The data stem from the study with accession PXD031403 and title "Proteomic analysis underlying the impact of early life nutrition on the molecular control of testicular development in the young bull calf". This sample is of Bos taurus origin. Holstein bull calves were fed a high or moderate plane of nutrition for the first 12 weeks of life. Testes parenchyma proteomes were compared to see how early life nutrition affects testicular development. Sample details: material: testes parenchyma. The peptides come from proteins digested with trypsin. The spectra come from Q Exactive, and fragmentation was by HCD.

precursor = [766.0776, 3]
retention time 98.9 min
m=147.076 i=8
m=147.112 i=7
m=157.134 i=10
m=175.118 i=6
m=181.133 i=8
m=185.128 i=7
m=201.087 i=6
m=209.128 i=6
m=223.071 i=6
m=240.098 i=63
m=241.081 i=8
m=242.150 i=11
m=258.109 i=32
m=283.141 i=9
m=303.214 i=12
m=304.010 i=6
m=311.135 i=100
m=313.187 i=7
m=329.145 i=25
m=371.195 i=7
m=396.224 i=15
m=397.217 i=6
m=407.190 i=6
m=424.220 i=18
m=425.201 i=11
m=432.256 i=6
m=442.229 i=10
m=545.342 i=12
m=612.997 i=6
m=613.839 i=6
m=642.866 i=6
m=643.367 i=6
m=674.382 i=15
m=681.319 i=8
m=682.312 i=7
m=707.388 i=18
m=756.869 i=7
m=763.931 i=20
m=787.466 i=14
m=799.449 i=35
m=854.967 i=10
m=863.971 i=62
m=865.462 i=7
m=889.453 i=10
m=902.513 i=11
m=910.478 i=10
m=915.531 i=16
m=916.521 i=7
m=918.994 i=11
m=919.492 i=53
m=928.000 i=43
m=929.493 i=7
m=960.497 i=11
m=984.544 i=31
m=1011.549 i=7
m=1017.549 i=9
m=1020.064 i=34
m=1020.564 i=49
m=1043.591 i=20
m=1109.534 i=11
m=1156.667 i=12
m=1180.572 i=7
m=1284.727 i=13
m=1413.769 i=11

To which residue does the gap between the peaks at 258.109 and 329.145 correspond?
Measured gap 71.036 versus residue mass 71.037: a match to alanine (A).

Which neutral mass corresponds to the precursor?
With 1.00728 as the proton mass, (m/z − 1.00728) × 3 = 2295.211 Da.

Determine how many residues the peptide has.
The peptide is 19 residues long.

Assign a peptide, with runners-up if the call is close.
EQALQEALEQLQQLELERK
Estimated confidence: 99%

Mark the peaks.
[(147.112, "y1"), (303.214, "y2"), (432.256, "y3"), (545.342, "y4"), (674.382, "y5"), (787.466, "y6"), (915.531, "y7"), (1043.591, "y8"), (1156.667, "y9"), (1284.727, "y10"), (642.866, "y10 2+"), (1413.769, "y11"), (707.388, "y11 2+"), (763.931, "y12 2+"), (799.449, "y13 2+"), (863.971, "y14 2+"), (928.000, "y15 2+"), (984.544, "y16 2+"), (1020.064, "y17 2+"), (258.109, "b2"), (329.145, "b3"), (442.229, "b4"), (854.967, "y14-H2O 2+"), (918.994, "y15-H2O 2+"), (919.492, "y15-NH3 2+"), (1011.549, "y17-NH3 2+"), (240.098, "b2-H2O"), (241.081, "b2-NH3"), (311.135, "b3-H2O"), (424.220, "b4-H2O"), (425.201, "b4-NH3"), (681.319, "b6-H2O"), (157.134, "int(AL-CO)"), (185.128, "int(AL)"), (201.087, "int(EA)"), (242.150, "int(LQ)"), (313.187, "int(QAL)"), (371.195, "int(LQE)"), (643.367, "y10 2+ isotope"), (1020.564, "y17 2+ isotope")]

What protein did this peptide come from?
Switch-associated protein 70 (SWAP70, P0C1G6), residues 493 to 511.